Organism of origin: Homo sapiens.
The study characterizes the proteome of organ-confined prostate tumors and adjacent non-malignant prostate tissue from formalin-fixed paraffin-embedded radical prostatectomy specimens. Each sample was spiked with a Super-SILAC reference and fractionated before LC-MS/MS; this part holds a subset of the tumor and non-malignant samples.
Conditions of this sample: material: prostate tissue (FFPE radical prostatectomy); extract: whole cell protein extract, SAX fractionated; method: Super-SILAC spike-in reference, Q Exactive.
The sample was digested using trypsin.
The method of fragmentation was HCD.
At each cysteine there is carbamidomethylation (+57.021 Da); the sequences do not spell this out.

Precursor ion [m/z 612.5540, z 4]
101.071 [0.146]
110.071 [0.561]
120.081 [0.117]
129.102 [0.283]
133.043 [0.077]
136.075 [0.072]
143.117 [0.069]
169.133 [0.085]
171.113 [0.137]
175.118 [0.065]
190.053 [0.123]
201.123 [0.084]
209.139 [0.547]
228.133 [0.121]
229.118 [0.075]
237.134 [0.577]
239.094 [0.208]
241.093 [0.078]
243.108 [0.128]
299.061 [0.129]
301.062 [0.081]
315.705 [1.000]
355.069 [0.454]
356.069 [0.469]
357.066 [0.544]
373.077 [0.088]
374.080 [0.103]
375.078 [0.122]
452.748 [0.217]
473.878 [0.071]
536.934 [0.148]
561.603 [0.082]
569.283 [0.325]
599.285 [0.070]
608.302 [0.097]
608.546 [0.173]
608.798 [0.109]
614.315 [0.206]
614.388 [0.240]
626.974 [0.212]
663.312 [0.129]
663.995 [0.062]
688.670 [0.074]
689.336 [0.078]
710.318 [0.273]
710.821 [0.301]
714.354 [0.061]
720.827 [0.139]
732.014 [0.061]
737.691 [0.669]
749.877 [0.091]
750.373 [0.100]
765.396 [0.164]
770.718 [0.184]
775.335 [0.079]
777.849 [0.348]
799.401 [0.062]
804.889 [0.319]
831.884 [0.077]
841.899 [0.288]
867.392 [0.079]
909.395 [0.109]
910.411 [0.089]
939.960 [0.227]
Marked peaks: 175.118 [y1], 315.705 [y5 2+], 599.285 [y9 2+], 663.312 [y10 2+], 720.827 [y11 2+], 777.849 [y12 2+], 841.899 [y13 2+], 561.603 [y13 3+], 939.960 [y15 2+], 626.974 [y15 3+], 688.670 [y17 3+], 737.691 [y18 3+], 770.718 [y19 3+], 237.134 [b2], 569.283 [b5], 765.396 [b7], 909.395 [b15 2+], 209.139 [a2], 608.302 [precursor-NH3 4+], 201.123 [int DI-CO], 229.118 [int DI], 101.071 [imm Q], 110.071 [imm H], 120.081 [imm F], 133.043 [imm C(cam)], 136.075 [imm Y]
Call: HVFGQPVKNDQCYEDIRVSR
Assignment confidence: 0.99
Runners-up: none found
Modifications: only the fixed ones
Theoretical neutral mass: 2446.1812 Da
Backbone bonds with an ion: 11 of 19
From protein: Coronin-1B (CORO1B, Q9BR76)
Location: 14-33
Taxon: Homo sapiens
Precursor neutral mass: 2446.187 Da